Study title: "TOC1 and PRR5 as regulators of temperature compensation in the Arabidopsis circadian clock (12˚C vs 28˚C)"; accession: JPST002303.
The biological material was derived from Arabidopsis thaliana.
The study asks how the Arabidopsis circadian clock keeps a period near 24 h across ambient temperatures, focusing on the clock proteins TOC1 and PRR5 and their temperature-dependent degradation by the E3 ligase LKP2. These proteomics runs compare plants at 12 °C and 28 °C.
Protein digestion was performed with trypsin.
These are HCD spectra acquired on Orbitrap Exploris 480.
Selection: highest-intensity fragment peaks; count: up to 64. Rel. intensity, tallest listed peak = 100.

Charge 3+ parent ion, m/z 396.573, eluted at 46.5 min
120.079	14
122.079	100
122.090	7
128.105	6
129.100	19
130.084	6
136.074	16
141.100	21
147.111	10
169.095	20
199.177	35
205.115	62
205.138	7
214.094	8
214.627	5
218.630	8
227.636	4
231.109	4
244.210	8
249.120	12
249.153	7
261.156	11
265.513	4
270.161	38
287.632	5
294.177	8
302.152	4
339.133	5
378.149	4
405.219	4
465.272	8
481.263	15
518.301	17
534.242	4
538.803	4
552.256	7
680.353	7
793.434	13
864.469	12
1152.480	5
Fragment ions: y1 +K 147.11 | y2 +F 294.18 | y4 +EE 552.26 | y5 +K 680.35 | y6 +L 793.43 | y7 +A 864.47 | y8^2 +P 481.26 | y1-H2O 129.10 | y1-NH3 130.08 | y4-H2O 534.24 | a2 199.18 | imm(F) 120.08
First choice: IIPALKEEFK
Estimated confidence: confident, 99%
Modifications: none; Explained intensity: 27%; Bonds covered: 7 of 9; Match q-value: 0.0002; Protein: Large ribosomal subunit protein uL5c (RPL5, O04603); Order not shown by the fragments: none